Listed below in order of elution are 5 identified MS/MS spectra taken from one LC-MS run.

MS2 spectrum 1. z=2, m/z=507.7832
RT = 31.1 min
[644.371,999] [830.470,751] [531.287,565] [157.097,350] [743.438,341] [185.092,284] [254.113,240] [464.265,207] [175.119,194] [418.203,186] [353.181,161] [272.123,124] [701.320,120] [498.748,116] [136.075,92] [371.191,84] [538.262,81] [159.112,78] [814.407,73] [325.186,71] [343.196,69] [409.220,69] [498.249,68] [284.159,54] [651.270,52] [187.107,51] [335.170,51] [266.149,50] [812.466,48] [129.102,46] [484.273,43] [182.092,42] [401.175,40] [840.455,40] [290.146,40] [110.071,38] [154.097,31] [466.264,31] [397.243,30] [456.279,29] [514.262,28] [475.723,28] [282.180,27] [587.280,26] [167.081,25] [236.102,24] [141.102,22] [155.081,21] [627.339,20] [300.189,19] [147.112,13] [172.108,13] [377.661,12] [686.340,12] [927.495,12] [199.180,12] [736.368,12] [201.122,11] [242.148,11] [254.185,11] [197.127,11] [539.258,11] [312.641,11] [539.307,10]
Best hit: SPSVILQDR (99%)
Peaks accounted for:
[644.371,999][y5] [830.470,751][y7] [531.287,565][y4] [157.097,350][a2] [743.438,341][y6] [185.092,284][b2] [254.113,240][b3-H2O] [464.265,207][y8(2+)] [175.119,194][y1] [418.203,186][y3] [353.181,161][b4-H2O] [272.123,124][b3] [701.320,120][unknown] [498.748,116][unknown] [136.075,92][unknown] [371.191,84][b4] [538.262,81][unknown] [159.112,78][internal SV-CO] [814.407,73][unknown] [325.186,71][unknown] [343.196,69][a4] [409.220,69][unknown] [498.249,68][unknown] [284.159,54][internal PSV] [651.270,52][unknown] [187.107,51][internal SV] [335.170,51][unknown] [266.149,50][y4(2+)] [812.466,48][y7-H2O] [129.102,46][unknown] [484.273,43][b5] [182.092,42][unknown] [401.175,40][y3-NH3] [840.455,40][unknown] [290.146,40][y2] [110.071,38][unknown] [154.097,31][unknown] [466.264,31][b5-H2O] [397.243,30][internal PSVI] [456.279,29][a5] [514.262,28][y4-NH3] [475.723,28][unknown] [282.180,27][internal SVI-H2O] [587.280,26][unknown] [167.081,25][b2-H2O] [236.102,24][unknown] [141.102,22][unknown] [155.081,21][unknown] [627.339,20][y5-NH3] [300.189,19][internal SVI] [147.112,13][unknown] [172.108,13][unknown] [377.661,12][unknown] [686.340,12][unknown] [927.495,12][unknown] [199.180,12][unknown] [736.368,12][unknown] [201.122,11][unknown] [242.148,11][internal LQ] [254.185,11][unknown] [197.127,11][unknown] [539.258,11][unknown] [312.641,11][unknown] [539.307,10][unknown]

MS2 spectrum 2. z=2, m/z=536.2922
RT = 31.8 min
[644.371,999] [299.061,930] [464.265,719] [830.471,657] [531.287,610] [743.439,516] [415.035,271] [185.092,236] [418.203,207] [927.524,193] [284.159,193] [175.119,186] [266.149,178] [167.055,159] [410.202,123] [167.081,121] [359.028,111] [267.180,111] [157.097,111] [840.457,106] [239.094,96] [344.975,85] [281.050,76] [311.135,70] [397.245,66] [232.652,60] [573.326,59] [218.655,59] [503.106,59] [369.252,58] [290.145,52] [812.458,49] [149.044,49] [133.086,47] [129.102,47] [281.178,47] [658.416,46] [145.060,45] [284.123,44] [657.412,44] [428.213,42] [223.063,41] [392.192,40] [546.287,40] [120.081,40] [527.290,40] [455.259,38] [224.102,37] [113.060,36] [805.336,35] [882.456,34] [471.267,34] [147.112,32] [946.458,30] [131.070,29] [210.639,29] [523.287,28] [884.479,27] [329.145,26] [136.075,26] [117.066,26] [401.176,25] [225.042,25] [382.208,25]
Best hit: GSPSVILQDR (99%)
Peaks accounted for:
[644.371,999][y5] [299.061,930][unknown] [464.265,719][y8(2+)] [830.471,657][y7] [531.287,610][y4] [743.439,516][y6] [415.035,271][unknown] [185.092,236][internal SP] [418.203,207][y3] [927.524,193][y8] [284.159,193][internal PSV] [175.119,186][y1] [266.149,178][internal PSV-H2O] [167.055,159][unknown] [410.202,123][b5-H2O] [167.081,121][internal SP-H2O] [359.028,111][unknown] [267.180,111][unknown] [157.097,111][internal SP-CO] [840.457,106][unknown] [239.094,96][unknown] [344.975,85][unknown] [281.050,76][unknown] [311.135,70][b4-H2O] [397.245,66][internal PSVI] [232.652,60][unknown] [573.326,59][unknown] [218.655,59][unknown] [503.106,59][unknown] [369.252,58][unknown] [290.145,52][y2] [812.458,49][y7-H2O] [149.044,49][unknown] [133.086,47][unknown] [129.102,47][unknown] [281.178,47][unknown] [658.416,46][unknown] [145.060,45][b2] [284.123,44][unknown] [657.412,44][unknown] [428.213,42][b5] [223.063,41][unknown] [392.192,40][unknown] [546.287,40][unknown] [120.081,40][unknown] [527.290,40][prec-H2O(2+)] [455.259,38][y8-H2O(2+)] [224.102,37][b3-H2O] [113.060,36][unknown] [805.336,35][unknown] [882.456,34][unknown] [471.267,34][unknown] [147.112,32][unknown] [946.458,30][unknown] [131.070,29][unknown] [210.639,29][unknown] [523.287,28][b6-H2O] [884.479,27][unknown] [329.145,26][b4] [136.075,26][unknown] [117.066,26][a2] [401.176,25][y3-NH3] [225.042,25][unknown] [382.208,25][unknown]

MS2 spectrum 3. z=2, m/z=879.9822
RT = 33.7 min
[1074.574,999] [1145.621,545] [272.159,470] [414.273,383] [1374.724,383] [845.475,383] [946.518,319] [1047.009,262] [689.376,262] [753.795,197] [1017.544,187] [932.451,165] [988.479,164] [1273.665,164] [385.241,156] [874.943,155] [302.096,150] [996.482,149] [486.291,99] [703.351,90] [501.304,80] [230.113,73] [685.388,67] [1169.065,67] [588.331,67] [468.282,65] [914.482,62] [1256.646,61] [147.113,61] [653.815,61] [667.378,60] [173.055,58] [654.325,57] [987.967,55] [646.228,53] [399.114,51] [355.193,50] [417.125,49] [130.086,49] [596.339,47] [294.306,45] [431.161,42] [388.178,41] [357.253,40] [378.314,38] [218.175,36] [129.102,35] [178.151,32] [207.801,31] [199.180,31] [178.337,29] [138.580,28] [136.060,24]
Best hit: SAIITQAGATGVTSSPGIK (99%)
Peaks accounted for:
[1074.574,999][y12] [1145.621,545][y13] [272.159,470][b3] [414.273,383][y4] [1374.724,383][y15] [845.475,383][y9] [946.518,319][y10] [1047.009,262][unknown] [689.376,262][y7] [753.795,197][unknown] [1017.544,187][y11] [932.451,165][unknown] [988.479,164][unknown] [1273.665,164][y14] [385.241,156][b4] [874.943,155][unknown] [302.096,150][unknown] [996.482,149][unknown] [486.291,99][b5] [703.351,90][unknown] [501.304,80][y5] [230.113,73][internal TQ] [685.388,67][b7] [1169.065,67][unknown] [588.331,67][y6] [468.282,65][b5-H2O] [914.482,62][b10] [1256.646,61][y14-NH3] [147.113,61][y1] [653.815,61][unknown] [667.378,60][b7-H2O] [173.055,58][unknown] [654.325,57][unknown] [987.967,55][unknown] [646.228,53][unknown] [399.114,51][unknown] [355.193,50][unknown] [417.125,49][unknown] [130.086,49][y1-NH3] [596.339,47][b6-H2O] [294.306,45][unknown] [431.161,42][unknown] [388.178,41][unknown] [357.253,40][unknown] [378.314,38][unknown] [218.175,36][unknown] [129.102,35][y1-H2O] [178.151,32][unknown] [207.801,31][unknown] [199.180,31][unknown] [178.337,29][unknown] [138.580,28][unknown] [136.060,24][unknown]

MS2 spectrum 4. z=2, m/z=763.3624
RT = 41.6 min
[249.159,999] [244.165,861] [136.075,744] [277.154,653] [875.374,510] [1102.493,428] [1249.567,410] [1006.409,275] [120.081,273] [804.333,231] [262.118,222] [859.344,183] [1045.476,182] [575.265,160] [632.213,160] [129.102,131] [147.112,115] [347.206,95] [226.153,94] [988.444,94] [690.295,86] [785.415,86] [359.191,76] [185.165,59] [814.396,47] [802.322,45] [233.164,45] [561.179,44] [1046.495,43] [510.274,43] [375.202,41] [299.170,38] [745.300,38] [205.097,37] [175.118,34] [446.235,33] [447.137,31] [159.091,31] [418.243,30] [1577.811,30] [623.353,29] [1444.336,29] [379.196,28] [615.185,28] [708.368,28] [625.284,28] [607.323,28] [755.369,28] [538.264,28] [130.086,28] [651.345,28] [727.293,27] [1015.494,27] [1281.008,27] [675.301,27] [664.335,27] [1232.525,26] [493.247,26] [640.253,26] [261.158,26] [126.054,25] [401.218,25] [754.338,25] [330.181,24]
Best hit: YLFGGLANDSEDPK (99%)
Peaks accounted for:
[249.159,999][a2] [244.165,861][y2] [136.075,744][imm(Y)] [277.154,653][b2] [875.374,510][y8] [1102.493,428][y11] [1249.567,410][y12] [1006.409,275][unknown] [120.081,273][imm(F)] [804.333,231][y7] [262.118,222][internal FGG] [859.344,183][unknown] [1045.476,182][y10] [575.265,160][y5] [632.213,160][unknown] [129.102,131][y1-H2O] [147.112,115][y1] [347.206,95][unknown] [226.153,94][y2-H2O] [988.444,94][y9] [690.295,86][y6] [785.415,86][unknown] [359.191,76][y3] [185.165,59][unknown] [814.396,47][unknown] [802.322,45][unknown] [233.164,45][internal LF-CO] [561.179,44][unknown] [1046.495,43][unknown] [510.274,43][unknown] [375.202,41][internal LFGG] [299.170,38][internal LAN] [745.300,38][unknown] [205.097,37][internal FG] [175.118,34][unknown] [446.235,33][unknown] [447.137,31][internal DSED] [159.091,31][unknown] [418.243,30][unknown] [1577.811,30][unknown] [623.353,29][a6] [1444.336,29][unknown] [379.196,28][unknown] [615.185,28][unknown] [708.368,28][unknown] [625.284,28][y12(2+)] [607.323,28][unknown] [755.369,28][unknown] [538.264,28][b5] [130.086,28][y1-NH3] [651.345,28][b6] [727.293,27][unknown] [1015.494,27][unknown] [1281.008,27][unknown] [675.301,27][unknown] [664.335,27][unknown] [1232.525,26][y12-NH3] [493.247,26][unknown] [640.253,26][unknown] [261.158,26][internal LF] [126.054,25][unknown] [401.218,25][unknown] [754.338,25][unknown] [330.181,24][unknown]

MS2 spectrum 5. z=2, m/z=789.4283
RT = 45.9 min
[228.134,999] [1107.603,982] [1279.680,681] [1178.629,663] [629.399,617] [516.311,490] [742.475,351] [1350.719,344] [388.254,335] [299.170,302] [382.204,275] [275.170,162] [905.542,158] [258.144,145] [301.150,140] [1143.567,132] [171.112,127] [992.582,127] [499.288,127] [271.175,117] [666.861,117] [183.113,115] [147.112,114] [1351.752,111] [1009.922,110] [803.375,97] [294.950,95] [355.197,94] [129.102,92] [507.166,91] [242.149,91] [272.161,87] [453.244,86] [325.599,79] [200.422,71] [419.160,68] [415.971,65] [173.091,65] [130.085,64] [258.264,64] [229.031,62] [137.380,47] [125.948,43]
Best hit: GAVATADSYLLQLQK (99%)
Peaks accounted for:
[228.134,999][b3] [1107.603,982][y9] [1279.680,681][y11] [1178.629,663][y10] [629.399,617][y5] [516.311,490][y4] [742.475,351][y6] [1350.719,344][y12] [388.254,335][y3] [299.170,302][b4] [382.204,275][b5-H2O] [275.170,162][y2] [905.542,158][y7] [258.144,145][y2-NH3] [301.150,140][unknown] [1143.567,132][unknown] [171.112,127][internal AV] [992.582,127][y8] [499.288,127][y4-NH3] [271.175,117][a4] [666.861,117][y12-H2O(2+)] [183.113,115][unknown] [147.112,114][y1] [1351.752,111][unknown] [1009.922,110][unknown] [803.375,97][unknown] [294.950,95][unknown] [355.197,94][unknown] [129.102,92][y1-H2O] [507.166,91][unknown] [242.149,91][internal LQ] [272.161,87][internal VAT] [453.244,86][b6-H2O] [325.599,79][unknown] [200.422,71][unknown] [419.160,68][unknown] [415.971,65][unknown] [173.091,65][internal AT] [130.085,64][y1-NH3] [258.264,64][unknown] [229.031,62][unknown] [137.380,47][unknown] [125.948,43][unknown]

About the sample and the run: The sample under study is from Homo sapiens. Spectra were acquired by HCD fragmentation.